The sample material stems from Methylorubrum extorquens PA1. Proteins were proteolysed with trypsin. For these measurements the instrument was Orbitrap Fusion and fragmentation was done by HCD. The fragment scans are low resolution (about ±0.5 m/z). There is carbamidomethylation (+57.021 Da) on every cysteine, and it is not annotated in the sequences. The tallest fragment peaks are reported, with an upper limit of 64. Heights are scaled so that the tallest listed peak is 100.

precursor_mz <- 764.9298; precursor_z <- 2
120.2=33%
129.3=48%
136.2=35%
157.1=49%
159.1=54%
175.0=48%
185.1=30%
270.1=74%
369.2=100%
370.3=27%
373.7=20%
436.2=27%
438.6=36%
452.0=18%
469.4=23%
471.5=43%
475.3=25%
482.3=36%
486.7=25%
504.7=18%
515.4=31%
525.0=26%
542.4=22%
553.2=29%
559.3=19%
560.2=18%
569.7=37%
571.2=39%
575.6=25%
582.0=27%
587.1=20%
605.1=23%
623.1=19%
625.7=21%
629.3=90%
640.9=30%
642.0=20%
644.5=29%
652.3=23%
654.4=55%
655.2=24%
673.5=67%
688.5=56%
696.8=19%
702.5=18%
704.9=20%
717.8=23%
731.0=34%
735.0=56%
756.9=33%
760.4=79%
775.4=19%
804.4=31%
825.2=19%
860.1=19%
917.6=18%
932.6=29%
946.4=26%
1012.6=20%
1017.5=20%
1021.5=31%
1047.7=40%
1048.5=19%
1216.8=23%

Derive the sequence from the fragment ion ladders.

At charge 2+, a precursor m/z of 764.9298 gives a neutral mass of 1527.845 Da.

y ladder as read from the C-terminus, with water plus a proton (19.018) as the base:
y1 175.0: +156.0 = R
y ion 515.4: +340.4 = a gap, left open
y ion 673.5: +158.1 = a gap (could be A + S, or G + T, in either order)
y ion 804.4: +130.9 = M
y ion 932.6: +128.2 = a gap (could be K/Q, or A + G, in either order)
y ion 1047.7: +115.1 = D
End of the y ladder to MH+: 481.2 = a gap, left open

Stepping through the b ions from the N-terminus, beginning from a proton (1.007):
b ion 157.1: +156.1 = a gap (could be R, or G + V, in either order)
b ion 270.1: +113.0 = L/I
b ion 369.2: +99.1 = V
b ion 482.3: +113.1 = L/I
b ion 654.4: +172.1 = a gap (could be A + T, or D + G, in either order)

b 654.4 plus y 932.6 differs from the neutral mass plus two protons by 57.1 = G
b 654.4 plus y 804.4 differs from the neutral mass plus two protons by 71.1 = A

These singly charged ions give only part of the sequence: [156.1 Da]LVLDGAM[158.1 Da][340.4 Da]R. L stands for leucine or isoleucine, which have the same mass.

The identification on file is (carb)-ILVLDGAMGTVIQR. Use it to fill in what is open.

- (carb)-I: calculated 156.090, observed 156.1
- GT: calculated 158.069, observed 158.1
- VIQ: calculated 340.211, observed 340.4
Peptide mass: 1527.844 Da (calculated).

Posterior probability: 90%
Assigned peaks: a1 (129.3), b1 (157.1), y1 (175.0), b2 (270.1), b3 (369.2), b3 13C (370.3), y8 2+ (438.6), b4 (482.3), y4 (515.4), b6 (654.4), b6 13C (655.2), y6 (673.5), y7 (804.4), y9 (932.6), y10 (1047.7), y10 13C (1048.5)